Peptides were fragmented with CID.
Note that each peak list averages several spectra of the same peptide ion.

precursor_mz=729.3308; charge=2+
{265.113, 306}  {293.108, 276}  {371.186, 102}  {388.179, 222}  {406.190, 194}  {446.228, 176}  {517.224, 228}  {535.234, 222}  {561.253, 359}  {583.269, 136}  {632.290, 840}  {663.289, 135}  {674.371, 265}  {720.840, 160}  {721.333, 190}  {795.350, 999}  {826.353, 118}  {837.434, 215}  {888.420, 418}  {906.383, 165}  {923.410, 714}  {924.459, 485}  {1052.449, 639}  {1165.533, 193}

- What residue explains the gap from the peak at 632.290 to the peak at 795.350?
  The residue mass of tyrosine (Y) is 163.063, which matches the gap of 163.060.

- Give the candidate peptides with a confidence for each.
  1. EYLEQYADAAER [firm]

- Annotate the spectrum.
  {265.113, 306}[a2+]  {293.108, 276}[b2+]  {371.186, 102}[internal-LEQ]  {388.179, 222}[b3-H2O+]  {406.190, 194}[b3+]  {446.228, 176}[y4+]  {517.224, 228}[b4-H2O+]  {535.234, 222}[b4+]  {561.253, 359}[y5+]  {583.269, 136}[y10++]  {632.290, 840}[y6+]  {663.289, 135}[b5+]  {674.371, 265}[n/a]  {720.840, 160}[n/a]  {721.333, 190}[n/a]  {795.350, 999}[y7+]  {826.353, 118}[b6+]  {837.434, 215}[n/a]  {888.420, 418}[n/a]  {906.383, 165}[y8-NH3+]  {923.410, 714}[y8+]  {924.459, 485}[n/a]  {1052.449, 639}[y9+]  {1165.533, 193}[y10+]

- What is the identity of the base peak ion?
  At m/z 795.350 the ion is y7+, which denotes the last 7 residues (YADAAER), charge 1+.